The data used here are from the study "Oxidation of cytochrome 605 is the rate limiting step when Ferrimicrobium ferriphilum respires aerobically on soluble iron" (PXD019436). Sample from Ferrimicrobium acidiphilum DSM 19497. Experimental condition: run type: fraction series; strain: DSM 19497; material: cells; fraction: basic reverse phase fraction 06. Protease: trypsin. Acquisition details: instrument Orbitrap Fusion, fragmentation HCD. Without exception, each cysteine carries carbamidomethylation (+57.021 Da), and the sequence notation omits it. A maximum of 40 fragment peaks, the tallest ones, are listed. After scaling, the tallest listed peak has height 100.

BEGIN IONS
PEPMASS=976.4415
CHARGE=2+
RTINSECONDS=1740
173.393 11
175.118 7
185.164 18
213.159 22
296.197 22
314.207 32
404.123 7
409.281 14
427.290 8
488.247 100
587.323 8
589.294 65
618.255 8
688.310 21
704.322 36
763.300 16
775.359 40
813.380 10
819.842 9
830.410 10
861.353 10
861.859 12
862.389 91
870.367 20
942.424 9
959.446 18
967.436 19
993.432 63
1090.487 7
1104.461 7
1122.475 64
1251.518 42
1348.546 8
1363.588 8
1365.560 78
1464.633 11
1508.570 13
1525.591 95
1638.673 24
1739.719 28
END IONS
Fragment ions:
488.25	y4
1525.59	y13
862.39	y8
1365.56	y12
589.29	y5
1122.48	y10
993.43	y9
1251.52	y11
775.36	y7
704.32	y6
314.21	b3
1739.72	y15
1638.67	y14
296.20	b3-H2O
213.16	b2
870.37	y15^2
967.44	p-H2O^2
959.45	b8
185.16	a2
763.30	y13^2
409.28	b4-H2O
1508.57	y13-NH3
861.86	y15-NH3^2
1464.63	b13
813.38	b7-NH3
830.41	b7
861.35	y15-H2O^2
819.84	y14^2
942.42	b8-NH3
587.32	b5
427.29	b4
1363.59	b12
1090.49	b9
404.12	int CNE
175.12	y1
1104.46	y10-H2O
ID: LVTLCNEEMSADTPSER [99%]
Formula: C78H130N22O32S2
Matched intensity: 96%
Bonds covered: 13 of 16
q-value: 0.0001
Protein's organism: Ferrimicrobium acidiphilum
Precursor neutral mass: 1950.868 Da
Residues whose order the peaks leave open: L1-V2, P14-E16